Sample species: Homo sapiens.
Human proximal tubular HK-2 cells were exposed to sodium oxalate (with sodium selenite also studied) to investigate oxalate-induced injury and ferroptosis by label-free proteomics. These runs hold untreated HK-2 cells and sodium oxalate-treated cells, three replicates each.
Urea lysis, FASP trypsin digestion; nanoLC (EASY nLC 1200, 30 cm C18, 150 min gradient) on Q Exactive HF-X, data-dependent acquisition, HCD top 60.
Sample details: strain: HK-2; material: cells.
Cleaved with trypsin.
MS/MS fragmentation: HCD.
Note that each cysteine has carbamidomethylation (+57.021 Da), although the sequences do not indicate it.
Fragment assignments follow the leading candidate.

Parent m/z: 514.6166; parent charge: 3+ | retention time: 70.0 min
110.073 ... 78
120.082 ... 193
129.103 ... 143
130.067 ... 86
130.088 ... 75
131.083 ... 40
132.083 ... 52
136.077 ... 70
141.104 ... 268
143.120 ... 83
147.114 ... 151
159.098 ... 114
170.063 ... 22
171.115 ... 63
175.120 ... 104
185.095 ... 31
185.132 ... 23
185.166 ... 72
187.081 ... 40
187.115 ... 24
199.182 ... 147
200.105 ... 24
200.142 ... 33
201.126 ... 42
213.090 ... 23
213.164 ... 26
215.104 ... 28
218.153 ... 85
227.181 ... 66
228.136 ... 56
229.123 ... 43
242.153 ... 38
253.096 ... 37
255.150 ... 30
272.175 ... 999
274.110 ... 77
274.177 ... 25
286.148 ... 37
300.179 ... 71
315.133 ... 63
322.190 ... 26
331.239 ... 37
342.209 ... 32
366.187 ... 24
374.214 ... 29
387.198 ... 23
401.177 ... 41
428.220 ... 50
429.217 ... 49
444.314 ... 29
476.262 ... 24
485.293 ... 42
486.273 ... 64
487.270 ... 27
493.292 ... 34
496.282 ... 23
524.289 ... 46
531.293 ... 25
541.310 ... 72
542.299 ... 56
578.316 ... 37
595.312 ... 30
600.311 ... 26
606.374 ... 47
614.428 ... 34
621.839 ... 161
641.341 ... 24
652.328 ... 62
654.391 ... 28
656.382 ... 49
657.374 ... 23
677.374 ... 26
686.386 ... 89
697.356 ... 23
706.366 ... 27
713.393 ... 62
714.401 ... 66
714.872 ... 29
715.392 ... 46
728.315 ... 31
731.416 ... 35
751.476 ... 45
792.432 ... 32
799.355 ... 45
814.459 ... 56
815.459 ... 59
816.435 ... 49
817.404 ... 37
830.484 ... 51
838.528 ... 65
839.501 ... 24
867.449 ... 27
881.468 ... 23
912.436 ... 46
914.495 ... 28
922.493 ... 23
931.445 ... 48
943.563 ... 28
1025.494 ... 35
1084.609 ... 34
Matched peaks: imm. H (110.073) | y1-H2O+ (129.103) | y1-NH3+ (130.088) | y1+ (147.114) | y2-H2O+ (200.142) | y2-NH3+ (201.126) | y2+ (218.153) | a2+ (272.175) | b2+ (300.179) | y3+ (331.239) | b3+ (387.198) | y4+ (444.314) | y9++ (485.293) | y11++ (578.316) | y6+ (614.428) | y12++ (621.839) | y13-NH3++ (706.366) | y13++ (714.872) | y7+ (751.476) | y8+ (838.528) | y10+ (1084.609)
Candidate: IWSADMSHVALLAK [99%]
Modified residues: none
Calculated monoisotopic mass: 1540.8072 Da
Organism: Homo sapiens
Termini: one end was not made by the enzyme
Residues whose order the peaks leave open: V9-A10